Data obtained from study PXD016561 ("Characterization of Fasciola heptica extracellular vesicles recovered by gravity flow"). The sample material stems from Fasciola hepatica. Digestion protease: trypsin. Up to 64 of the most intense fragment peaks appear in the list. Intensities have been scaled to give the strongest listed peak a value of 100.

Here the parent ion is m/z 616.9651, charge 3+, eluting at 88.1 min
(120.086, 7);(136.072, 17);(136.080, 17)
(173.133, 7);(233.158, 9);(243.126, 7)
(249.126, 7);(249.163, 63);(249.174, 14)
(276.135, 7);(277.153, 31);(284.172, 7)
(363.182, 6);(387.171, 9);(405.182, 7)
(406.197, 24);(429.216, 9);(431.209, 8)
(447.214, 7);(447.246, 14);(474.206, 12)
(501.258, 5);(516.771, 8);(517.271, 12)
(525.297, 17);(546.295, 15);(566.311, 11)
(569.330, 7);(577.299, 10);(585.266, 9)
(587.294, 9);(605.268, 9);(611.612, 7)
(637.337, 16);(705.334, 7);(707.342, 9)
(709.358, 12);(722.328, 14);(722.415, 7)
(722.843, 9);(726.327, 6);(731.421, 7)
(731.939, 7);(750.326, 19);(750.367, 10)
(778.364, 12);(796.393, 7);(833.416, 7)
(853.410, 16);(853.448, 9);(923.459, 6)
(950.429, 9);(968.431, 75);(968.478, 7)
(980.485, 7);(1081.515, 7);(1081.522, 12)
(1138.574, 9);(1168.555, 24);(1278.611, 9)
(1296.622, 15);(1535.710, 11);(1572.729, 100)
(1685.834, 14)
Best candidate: YLEFQSIDGSYVYHK (99%)
Modified residues: none; Chemical formula: C87H121N19O26; Theoretical neutral mass: 1847.8730 Da; Mass error: +0.2 ppm; Precursor neutral mass: 1847.873 Da; Order not shown by the fragments: V12-Y13, H14-K15
Interpreted peaks: y13 at 1572.729, y8 at 968.431, a2 at 249.163, b2 at 277.153, y10 at 1168.555, b3 at 406.197, b6-H2O at 750.326, y7 at 853.410, y11 at 1296.622, y4 at 546.295, y14 at 1685.834, y5 at 709.358, y13-NH3^2+ at 778.364, y9 at 1081.522, y11-H2O at 1278.611, y8-H2O at 950.429, y6 at 796.393, y2 at 284.172